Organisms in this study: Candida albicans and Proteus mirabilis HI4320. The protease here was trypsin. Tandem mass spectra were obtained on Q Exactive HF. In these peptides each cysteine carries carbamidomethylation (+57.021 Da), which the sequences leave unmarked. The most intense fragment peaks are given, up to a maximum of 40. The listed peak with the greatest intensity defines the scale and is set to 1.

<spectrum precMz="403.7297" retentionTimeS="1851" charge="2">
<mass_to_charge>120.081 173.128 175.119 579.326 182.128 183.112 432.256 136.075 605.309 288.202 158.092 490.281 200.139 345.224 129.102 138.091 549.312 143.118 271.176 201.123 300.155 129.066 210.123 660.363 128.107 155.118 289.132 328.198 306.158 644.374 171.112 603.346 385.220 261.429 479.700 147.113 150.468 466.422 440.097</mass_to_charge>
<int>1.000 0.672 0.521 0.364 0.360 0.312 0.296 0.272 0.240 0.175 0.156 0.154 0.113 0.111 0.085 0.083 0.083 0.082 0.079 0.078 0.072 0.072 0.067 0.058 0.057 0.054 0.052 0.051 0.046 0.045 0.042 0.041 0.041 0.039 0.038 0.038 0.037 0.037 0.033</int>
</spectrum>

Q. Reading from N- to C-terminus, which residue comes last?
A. Arginine, i.e. R.

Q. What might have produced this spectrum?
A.
* QVFSGIR | very high, 99%

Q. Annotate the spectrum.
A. 120.081 [imm F]; 143.118 [int(GI-CO)]; 158.092 [y1-NH3]; 171.112 [int(GI)]; 175.119 [y1]; 200.139 [a2]; 210.123 [b2-H2O]; 271.176 [y2-NH3]; 288.202 [y2]; 328.198 [y3-NH3]; 345.224 [y3]; 432.256 [y4]; 579.326 [y5]

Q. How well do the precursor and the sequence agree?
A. Theoretical m/z = 403.7296, thus error = +0.3 ppm.

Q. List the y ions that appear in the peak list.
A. y1, y2, y3, y4 and y5.